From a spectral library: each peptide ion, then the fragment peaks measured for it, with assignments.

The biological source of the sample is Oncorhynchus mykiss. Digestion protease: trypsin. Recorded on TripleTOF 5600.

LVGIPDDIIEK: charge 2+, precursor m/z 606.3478
202.081(1)
213.161(10) "b2"
235.121(1)
238.086(1)
240.138(1)
244.162(1)
245.123(2)
258.148(3) "y2-18"
270.181(24) "b3"
304.165(3)
328.111(15) "int(PDD)"
355.267(15)
388.180(2)
389.239(6) "y3"
413.203(9)
415.219(2) "y7(2+)"
441.196(14) "int(IPDD)"
451.237(11)
498.213(2)
502.329(4) "y4"
526.286(3)
554.276(6)
564.319(14)
611.296(3)
617.341(3) "y5"
673.286(2)
679.342(9)
683.325(5) "int(PDDIIE)"
732.370(4) "y6"
767.381(3)
774.474(3)
775.380(2)
793.379(18)
794.432(3)
803.379(2)
821.340(2)
829.427(100) "y7"
875.418(3)
892.459(5)
893.437(2)
903.401(2)
942.515(3) "y8"
968.451(1)
984.497(3)
999.530(30) "y9"
1039.540(2)
1051.522(1)
1097.583(1)
1098.554(2)
1098.622(2) "y10"
1206.568(3)
1223.526(1)
1227.519(1)
Est. probability: 99%

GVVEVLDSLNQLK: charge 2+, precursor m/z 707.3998
201.126(19)
203.067(2) "int(DS)"
211.142(10)
213.159(2) "int(VL)"
224.130(2)
226.083(2)
228.133(2) "int(LN)"
229.120(34) "int(VE)"
243.106(5)
256.168(20) "b3"
257.177(2)
260.204(5)
283.170(2)
286.138(7)
298.135(4)
310.217(2)
315.164(2) "int(SLN)"
316.150(4) "int(LDS)"
324.190(4)
328.186(13) "int(VVE)"
339.167(2)
356.192(5) "int(LNQ)"
357.214(11) "a4"
367.198(7) "b4-18"
370.241(2) "y3-18"
371.227(9) "y3-17"
381.208(2)
385.210(32) "b4"
386.205(3)
388.260(7) "y3"
411.228(3)
426.190(3)
430.192(5) "int(DSLN)"
439.249(6)
441.268(2) "int(VEVL)"
443.221(3)
447.225(2)
453.263(3)
456.277(7)
466.263(6) "b5-18"
469.271(2)
480.271(2)
484.276(9) "b5"
485.265(8) "y4-17"
498.289(6)
502.292(21) "y4"
508.243(2)
513.254(2)
524.199(2)
526.245(2)
528.297(3)
538.282(2)
541.218(3)
543.276(2)
544.265(3)
552.362(2)
556.303(2)
558.253(4)
559.289(2)
560.294(3)
569.370(2)
597.360(6) "b6"
609.294(2)
615.377(10) "y5"
622.332(5)
625.339(2)
626.307(2)
636.307(2)
637.295(2)
643.349(2)
653.314(3)
654.309(3)
659.366(2)
671.335(7)
684.406(2) "y6-18"
685.381(4) "y6-17"
702.414(34) "y6"
739.403(2)
756.418(2)
770.409(2)
771.381(2)
782.410(2)
784.408(4)
799.430(6) "b8"
800.413(7) "y7-17"
817.438(69) "y7"
827.381(2)
894.495(3) "b9-18"
899.440(2)
912.508(4) "b9"
930.525(100) "y8"
941.453(2)
1011.586(2) "y9-18"
1012.555(2) "y9-17"
1029.588(54) "y9"
1140.609(9) "y10-18"
1141.632(3) "y10-17"
1158.631(36) "y10"
1243.680(2)
1257.689(9) "y11"
Est. probability: 99%

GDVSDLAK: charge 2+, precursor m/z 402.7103
201.127(4) "y2-17"
203.066(1) "int(SD)"
215.111(1)
218.149(9) "y2"
226.117(3)
226.178(2)
237.131(1)
244.126(3) "a3"
244.165(1)
246.184(3)
272.126(5) "b3"
288.207(3)
302.138(3)
316.152(6) "int(SDL)"
316.684(5) "y6(2+)"
331.234(8) "y3"
341.132(2)
385.206(2)
387.193(5)
387.228(2)
393.714(3)
446.265(14) "y4"
477.228(2)
486.249(2)
506.258(2)
515.286(2) "y5-18"
533.295(100) "y5"
590.312(3)
591.329(5)
603.375(1)
604.365(1)
605.332(5)
630.364(1)
632.360(58) "y6"
633.373(3)
691.384(3)
705.361(1)
716.374(3)
733.366(1)
747.387(1) "y7"
Est. probability: 99%

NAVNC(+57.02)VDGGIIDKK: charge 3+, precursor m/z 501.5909
201.126(27)
202.123(13)
209.088(20)
213.031(13)
213.118(13)
215.092(13)
215.133(20)
217.083(13)
223.106(20)
225.125(40)
226.122(33)
231.094(20)
232.117(20)
243.135(46)
244.128(26)
245.079(46)
275.084(45)
275.207(80) "y2"
285.154(33) "b3"
390.237(39) "y3"
411.255(80)
412.244(33)
419.246(26)
456.248(26)
503.315(93) "y4"
524.329(45)
602.265(47)
602.351(40)
609.806(59) "y11(2+)"
611.365(46)
659.352(100) "y12(2+)"
659.841(46)
717.383(26)
730.454(40) "y7"
765.430(27)
766.463(27)
774.299(26)
787.378(33)
802.466(20)
828.444(20) "y8-17"
836.471(33)
845.467(80) "y8"
846.429(33)
846.502(46)
880.393(15)
888.507(20)
898.425(13)
903.457(13)
944.528(53) "y9"
954.516(13)
961.330(13)
1000.492(13)
1104.571(20) "y10"
1104.636(13)
1267.912(7)
1398.714(41)
1405.648(7)
Est. probability: 99%

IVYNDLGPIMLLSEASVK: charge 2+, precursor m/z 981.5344
201.125(9)
202.091(4)
203.120(4)
211.145(9)
213.109(7)
213.166(13)
215.137(9)
217.082(9)
228.170(7) "y2-18"
230.076(9)
235.143(13)
268.165(19) "int(LGP)"
278.114(15)
298.150(19)
326.132(9)
327.143(11)
331.212(11)
333.215(14) "y3"
342.188(25) "int(PIM)"
343.160(22) "int(NDL)"
353.256(9)
357.159(11)
375.143(13)
376.125(10)
381.252(9) "int(LGPI)"
393.141(69) "int(YND)"
404.245(10) "y4"
425.219(11)
436.283(9)
452.203(11)
461.200(28)
492.208(21) "int(VYND)"
496.248(13)
512.297(11)
514.268(9)
559.293(7)
560.271(11)
568.352(9) "int(PIMLL)"
570.255(7)
588.273(11) "b5-17"
605.288(7) "b5"
620.319(30) "y6"
625.375(22)
673.340(7)
701.324(7)
714.340(7)
733.391(15)
733.438(15)
751.324(7)
756.352(7)
766.419(7)
823.409(6)
841.442(8)
846.494(28) "y8"
847.483(9)
914.437(6)
923.475(4)
977.537(29) "y9"
986.512(7)
1023.581(6)
1029.468(6)
1066.593(6)
1090.627(9) "y10"
1095.571(6)
1142.533(6)
1160.553(6)
1163.589(6)
1187.672(97) "y11"
1206.626(6)
1223.651(6)
1226.690(7) "y12-18"
1244.697(100) "y12"
1246.731(6)
1273.601(6)
1347.558(8)
1357.770(43) "y13"
1357.874(4)
1406.630(4)
1447.668(4)
1454.851(4)
1472.796(20) "y14"
1473.837(11)
1474.808(4)
1480.729(4)
1493.733(4)
1499.769(2)
Est. probability: 99%